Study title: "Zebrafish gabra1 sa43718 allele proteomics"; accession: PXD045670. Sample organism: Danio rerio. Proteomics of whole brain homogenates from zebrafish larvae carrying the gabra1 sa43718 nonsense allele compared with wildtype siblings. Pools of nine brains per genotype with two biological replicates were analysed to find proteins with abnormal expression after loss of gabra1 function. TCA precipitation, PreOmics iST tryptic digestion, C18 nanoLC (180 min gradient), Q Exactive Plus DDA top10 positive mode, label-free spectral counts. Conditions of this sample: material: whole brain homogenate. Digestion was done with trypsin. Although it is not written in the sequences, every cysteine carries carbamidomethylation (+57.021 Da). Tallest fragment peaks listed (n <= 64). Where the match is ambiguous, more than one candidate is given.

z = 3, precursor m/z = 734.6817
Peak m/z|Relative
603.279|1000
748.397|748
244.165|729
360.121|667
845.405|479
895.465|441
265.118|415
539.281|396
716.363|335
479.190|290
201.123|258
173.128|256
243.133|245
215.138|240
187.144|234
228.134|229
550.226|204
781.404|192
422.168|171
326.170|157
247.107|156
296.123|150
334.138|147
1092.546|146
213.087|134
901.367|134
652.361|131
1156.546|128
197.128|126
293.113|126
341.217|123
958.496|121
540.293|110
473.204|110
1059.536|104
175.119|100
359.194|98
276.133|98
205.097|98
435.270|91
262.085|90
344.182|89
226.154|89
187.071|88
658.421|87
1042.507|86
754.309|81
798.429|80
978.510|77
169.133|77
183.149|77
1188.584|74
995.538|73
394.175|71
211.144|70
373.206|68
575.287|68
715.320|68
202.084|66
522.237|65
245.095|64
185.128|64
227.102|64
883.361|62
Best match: EYFGAFGEIETIELPM[Oxidation]DPK
Reliability: 99%
Molecular formula: C101H148N20O33S
Calculated mass: 2201.0238 Da
Precursor error: -0.3 ppm
Share of listed intensity explained: 55%
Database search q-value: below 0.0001
Source protein: Heterogeneous nuclear ribonucleoprotein A/B (hnrnpaba, Q6NYU8)
Residues: 171-189
Protein's organism: Danio rerio
Order not shown by the fragments: E1-Y2, F3-E8, P15-M16, P18-K19
What each peak is: 226.154 (y2-18), 244.165 (y2), 265.118 (a2), 276.133 (int. FGA), 293.113 (b2), 326.170 (int. IET-18), 334.138 (int. FGE), 344.182 (int. IET), 359.194 (y3), 360.121 (int. PM[Oxidation]D), 422.168 (b3-18), 473.204 (int. LPM[Oxidation]D), 479.190 (b4-18), 539.281 (y5-64), 550.226 (b5-18), 603.279 (y5), 652.361 (y6-64), 716.363 (y6), 781.404 (y7-64), 845.405 (y7), 883.361 (b8-18), 901.367 (b8), 958.496 (y8), 995.538 (y9-64), 1042.507 (y9-17), 1059.536 (y9), 1188.584 (y10)